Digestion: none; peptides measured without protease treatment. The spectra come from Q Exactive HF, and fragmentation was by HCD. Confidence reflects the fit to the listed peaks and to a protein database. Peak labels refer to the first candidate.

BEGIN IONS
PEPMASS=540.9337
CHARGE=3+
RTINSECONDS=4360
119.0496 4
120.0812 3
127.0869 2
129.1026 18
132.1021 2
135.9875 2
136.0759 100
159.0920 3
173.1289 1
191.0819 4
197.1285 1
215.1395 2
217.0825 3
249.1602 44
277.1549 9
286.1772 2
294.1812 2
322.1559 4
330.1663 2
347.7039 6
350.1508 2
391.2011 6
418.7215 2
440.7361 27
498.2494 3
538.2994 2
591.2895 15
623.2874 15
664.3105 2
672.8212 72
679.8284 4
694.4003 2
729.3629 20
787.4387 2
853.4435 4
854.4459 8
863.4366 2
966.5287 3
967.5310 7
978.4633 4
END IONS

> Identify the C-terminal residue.
The residue is valine (V).

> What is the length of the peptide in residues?
Number of residues: 12.

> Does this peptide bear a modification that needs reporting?
No modifications to list.

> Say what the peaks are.
y4 538.2994
y5 +R 694.4003
y5²⁺ 347.7039
y7²⁺ +GE 440.7361
y8²⁺ +D 498.2494
y9²⁺ +W 591.2895
y10²⁺ +Y 672.8212
y11²⁺ +L 729.3629
b2 +YL 277.1549
y7-NH3 863.4366
y8-NH3 978.4633
y10-NH3²⁺ 664.3105
a2 249.1602
internal YW-CO 322.1559
internal YW 350.1508
Y immonium 136.0759
W immonium 159.0920

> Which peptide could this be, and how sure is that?
YLYWDGERRTYV, probability 99%

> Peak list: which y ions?
y4, y5, y7, y8, y9, y10 and y11.